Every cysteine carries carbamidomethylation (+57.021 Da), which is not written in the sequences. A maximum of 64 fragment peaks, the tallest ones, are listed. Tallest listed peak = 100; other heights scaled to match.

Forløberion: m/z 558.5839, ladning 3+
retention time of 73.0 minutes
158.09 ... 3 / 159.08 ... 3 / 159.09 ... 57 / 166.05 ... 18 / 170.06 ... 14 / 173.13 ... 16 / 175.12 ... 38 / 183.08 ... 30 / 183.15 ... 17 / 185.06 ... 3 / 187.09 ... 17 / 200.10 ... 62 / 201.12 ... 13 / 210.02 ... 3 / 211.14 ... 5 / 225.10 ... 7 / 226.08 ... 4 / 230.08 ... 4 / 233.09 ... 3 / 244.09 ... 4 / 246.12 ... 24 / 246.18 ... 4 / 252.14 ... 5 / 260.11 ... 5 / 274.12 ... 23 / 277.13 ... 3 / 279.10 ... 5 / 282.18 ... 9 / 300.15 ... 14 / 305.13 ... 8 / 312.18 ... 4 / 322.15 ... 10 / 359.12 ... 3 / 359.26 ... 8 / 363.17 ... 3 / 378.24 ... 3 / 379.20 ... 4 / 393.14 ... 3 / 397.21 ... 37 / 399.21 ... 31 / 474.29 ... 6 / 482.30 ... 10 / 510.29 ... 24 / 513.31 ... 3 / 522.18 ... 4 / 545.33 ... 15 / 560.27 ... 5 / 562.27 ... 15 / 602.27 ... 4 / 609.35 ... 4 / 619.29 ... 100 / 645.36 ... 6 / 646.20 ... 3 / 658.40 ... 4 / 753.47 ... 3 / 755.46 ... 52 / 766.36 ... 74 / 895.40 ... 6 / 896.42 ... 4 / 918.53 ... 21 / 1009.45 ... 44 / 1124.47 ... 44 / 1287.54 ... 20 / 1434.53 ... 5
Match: ISWYDNEFGYSHR, near certain, 99%
Elemental formula: C77H100N20O23; Error: +1.7 ppm; Share of listed intensity explained: 55%; Backbone bonds with an ion: 11 of 12; Observed mass: 1672.730 Da
Explained peaks: y5 619.29; y6 766.36; imm W 159.09; y9 1124.47; y8 1009.45; y1 175.12; y3 399.21; internal SW-CO 246.12; internal SW 274.12; y10 1287.54; a2 173.13; y4 562.27; b2 201.12; internal SH 225.10; y7 895.40; internal YD 279.10; y2 312.18; y5-NH3 602.27; internal NE 244.09; internal NE-H2O 226.08; internal YDNE 522.18; internal DN 230.08; y1-NH3 158.09; internal DNE 359.12; internal YDN 393.14

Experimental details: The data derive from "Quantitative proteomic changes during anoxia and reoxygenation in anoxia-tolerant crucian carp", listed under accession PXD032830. The protease used was trypsin. Source instrument: Q Exactive.